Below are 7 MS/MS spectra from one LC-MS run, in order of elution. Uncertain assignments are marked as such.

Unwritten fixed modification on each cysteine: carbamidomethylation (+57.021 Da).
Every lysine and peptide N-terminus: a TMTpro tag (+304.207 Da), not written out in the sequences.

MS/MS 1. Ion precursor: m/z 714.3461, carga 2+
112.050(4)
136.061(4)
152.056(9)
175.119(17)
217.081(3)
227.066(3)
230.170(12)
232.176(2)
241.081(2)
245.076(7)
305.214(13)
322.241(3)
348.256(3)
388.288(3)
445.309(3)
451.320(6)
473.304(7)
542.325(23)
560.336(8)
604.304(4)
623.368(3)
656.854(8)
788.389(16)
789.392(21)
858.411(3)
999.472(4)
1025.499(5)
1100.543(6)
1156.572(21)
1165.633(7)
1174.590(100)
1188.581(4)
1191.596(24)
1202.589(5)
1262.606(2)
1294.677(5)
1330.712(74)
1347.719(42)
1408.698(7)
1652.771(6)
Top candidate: PAS(ph)PSSVQDR [favoured, 80%]
Labelled peaks: y1 +R (175.119); y5 (604.304); y7 +PS (788.389); b2 +PA (473.304); b3-H3PO4 (542.325); a2 (445.309); whole tag (305.214)

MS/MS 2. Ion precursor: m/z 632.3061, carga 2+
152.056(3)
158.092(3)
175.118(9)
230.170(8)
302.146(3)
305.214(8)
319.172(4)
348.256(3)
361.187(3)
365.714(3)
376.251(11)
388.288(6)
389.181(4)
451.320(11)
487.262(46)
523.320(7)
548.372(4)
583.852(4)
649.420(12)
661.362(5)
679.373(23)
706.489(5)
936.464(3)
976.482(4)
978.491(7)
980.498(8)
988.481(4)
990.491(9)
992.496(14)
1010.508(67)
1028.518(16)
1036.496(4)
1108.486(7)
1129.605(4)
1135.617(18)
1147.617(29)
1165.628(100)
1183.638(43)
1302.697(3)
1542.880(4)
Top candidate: AFSS(ph)PASGR [probable, 90%]; AFS(ph)SPASGR [outside chance, 10%]
Positional isomers that this scan does not fully resolve.
Precursor mass error: -0.4 ppm | Peptide ends: one end was not made by the enzyme
Labelled peaks for the leading candidate: y1 +R (175.118); y3 +SG (319.172); y5 +PA (487.262); b1 +A (376.251); b2 +F (523.320); y1-NH3 (158.092); y3-NH3 (302.146); b4-H3PO4 (679.373); a1 (348.256); whole tag (305.214)

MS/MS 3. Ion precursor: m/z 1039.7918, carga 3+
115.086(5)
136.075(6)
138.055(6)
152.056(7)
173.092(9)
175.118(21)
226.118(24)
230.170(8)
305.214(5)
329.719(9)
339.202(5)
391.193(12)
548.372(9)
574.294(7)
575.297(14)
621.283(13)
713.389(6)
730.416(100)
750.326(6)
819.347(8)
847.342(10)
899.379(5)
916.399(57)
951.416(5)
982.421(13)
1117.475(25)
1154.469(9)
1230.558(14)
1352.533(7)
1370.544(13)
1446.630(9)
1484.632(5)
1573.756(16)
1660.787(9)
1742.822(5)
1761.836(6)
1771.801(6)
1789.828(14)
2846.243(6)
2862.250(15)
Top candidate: RGPNYTSGYGTNSELSNPS(ph)ETESER with an M+1 precursor [favoured, 80%]
Labelled peaks: y1 +R (175.118); y3 +SE (391.193); y5 +TE (621.283); y6 +E (750.326); y7-H3PO4 (819.347); y8-H3PO4 (916.399); y10-H3PO4 (1117.475); y11-H3PO4 (1230.558); y13-H3PO4 (1446.630); b14-NH3 (1771.801); imm(Y) (136.075); whole tag (305.214)

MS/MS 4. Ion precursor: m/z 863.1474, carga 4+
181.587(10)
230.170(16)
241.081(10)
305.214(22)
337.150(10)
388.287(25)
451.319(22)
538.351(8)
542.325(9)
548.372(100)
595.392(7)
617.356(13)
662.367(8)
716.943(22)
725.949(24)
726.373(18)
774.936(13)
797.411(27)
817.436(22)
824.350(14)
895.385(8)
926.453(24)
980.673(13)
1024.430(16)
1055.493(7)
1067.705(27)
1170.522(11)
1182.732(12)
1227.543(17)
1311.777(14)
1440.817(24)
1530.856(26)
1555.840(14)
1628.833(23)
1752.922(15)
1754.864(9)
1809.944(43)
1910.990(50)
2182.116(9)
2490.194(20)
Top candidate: VEEEQEADEEDVSEEEAEDREGASK with an M+3 precursor [uncertain, 45%]; VEEEQ(deam)EADEEDVSEEEAEDREGASK with an M+2 precursor [outside chance, 15%]
The 1 Da shift has two readings: isotope or deamidation.
Labelled peaks for the leading candidate: y1 +K (451.319); y2 +S (538.351); b3 +VEE (662.367); whole tag (305.214)

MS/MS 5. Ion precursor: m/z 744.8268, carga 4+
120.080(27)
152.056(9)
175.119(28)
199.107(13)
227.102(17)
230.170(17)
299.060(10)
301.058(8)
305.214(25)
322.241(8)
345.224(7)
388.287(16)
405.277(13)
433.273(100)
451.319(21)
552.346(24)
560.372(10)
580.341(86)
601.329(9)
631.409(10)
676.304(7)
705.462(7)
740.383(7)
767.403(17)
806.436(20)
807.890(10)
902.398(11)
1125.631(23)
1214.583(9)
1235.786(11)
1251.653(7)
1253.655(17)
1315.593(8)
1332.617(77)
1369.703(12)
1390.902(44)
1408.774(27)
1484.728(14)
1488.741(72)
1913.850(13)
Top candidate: QFPECDS(ph)DEDEDFKQQDR [probable, 90%]
Precursor mass error: +0.1 ppm | Peptide ends: one end was not made by the enzyme
Labelled peaks: y1 +R (175.119); y6 (1125.631); y8 +ED (1369.703); y9 +D (1484.728); b1 +Q (433.273); b2 +F (580.341); b4 +PE (806.436); a1 (405.277); a2 (552.346); imm(F) (120.080); whole tag (305.214)

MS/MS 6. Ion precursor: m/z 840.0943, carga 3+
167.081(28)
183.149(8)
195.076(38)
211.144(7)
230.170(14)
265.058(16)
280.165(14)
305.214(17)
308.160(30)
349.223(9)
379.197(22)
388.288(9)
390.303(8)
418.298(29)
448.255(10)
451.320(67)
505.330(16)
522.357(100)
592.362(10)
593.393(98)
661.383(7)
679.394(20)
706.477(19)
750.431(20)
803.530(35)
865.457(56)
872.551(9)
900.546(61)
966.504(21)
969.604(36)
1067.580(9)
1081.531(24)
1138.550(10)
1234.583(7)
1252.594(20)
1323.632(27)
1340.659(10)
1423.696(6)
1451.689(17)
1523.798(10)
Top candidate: LSSSADTN(deam)GNAQPS(ph)PLAAK [probable, 90%]
Precursor mass error: +0.1 ppm
Labelled peaks: y1 +K (451.320); y2 +A (522.357); y3 +A (593.393); y4 +L (706.477); y5 +P (803.530); y7 +PS(ph) (1067.580); b1 +L (418.298); b2 +S (505.330); b3 +S (592.362); b4 +S (679.394); b5 +A (750.431); b6 +D (865.457); b7 +T (966.504); b8 +N(deam) (1081.531); b9 +G (1138.550); b10 +N (1252.594); b11 +A (1323.632); b12 +Q (1451.689); y6-H3PO4 (872.551); y7-H3PO4 (969.604); b4-H2O (661.383); b10-H2O (1234.583); a1 (390.303); a12 (1423.696); PL-CO internal (183.149); PL internal (211.144); PS(ph) internal (265.058); whole tag (305.214)

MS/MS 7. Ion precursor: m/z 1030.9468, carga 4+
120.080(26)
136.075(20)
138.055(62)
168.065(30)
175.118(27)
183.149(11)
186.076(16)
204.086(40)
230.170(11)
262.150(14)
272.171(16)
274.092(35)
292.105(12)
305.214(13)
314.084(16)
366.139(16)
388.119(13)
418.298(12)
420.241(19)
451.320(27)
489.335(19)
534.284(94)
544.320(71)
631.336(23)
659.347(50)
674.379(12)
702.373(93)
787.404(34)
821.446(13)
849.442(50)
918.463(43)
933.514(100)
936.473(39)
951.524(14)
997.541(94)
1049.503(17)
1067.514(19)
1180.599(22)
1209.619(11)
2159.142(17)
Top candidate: DNPAFSMLNDS(ph)DDDVIYGSDYEEM(ox)PLQN(deam)GQAIR [probable, 90%]
Precursor mass error: +0.4 ppm
Labelled peaks: y1 +R (175.118); y5 (544.320); y6 +N(deam) (659.347); y7 +Q (787.404); y9 +PL (997.541); b1 +D (420.241); b2 +N (534.284); b3 +P (631.336); b4 +A (702.373); b5 +F (849.442); b6 +S (936.473); b7 +M (1067.514); b8 +L (1180.599); y11-CH4SO (1209.619); b6-H2O (918.463); b7-H2O (1049.503); a4 (674.379); a5 (821.446); imm(F) (120.080); imm(Y) (136.075); whole tag (305.214)

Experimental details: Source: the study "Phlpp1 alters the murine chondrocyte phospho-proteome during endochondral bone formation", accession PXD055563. Sample organism: Mus musculus. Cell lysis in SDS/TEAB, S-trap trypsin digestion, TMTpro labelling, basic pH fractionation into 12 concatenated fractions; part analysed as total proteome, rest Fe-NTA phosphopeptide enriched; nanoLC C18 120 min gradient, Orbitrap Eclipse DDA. Experimental condition: material: chondrocytes; extract: phosphopeptide enriched (Fe-NTA); fraction: 08. The digesting enzyme was trypsin.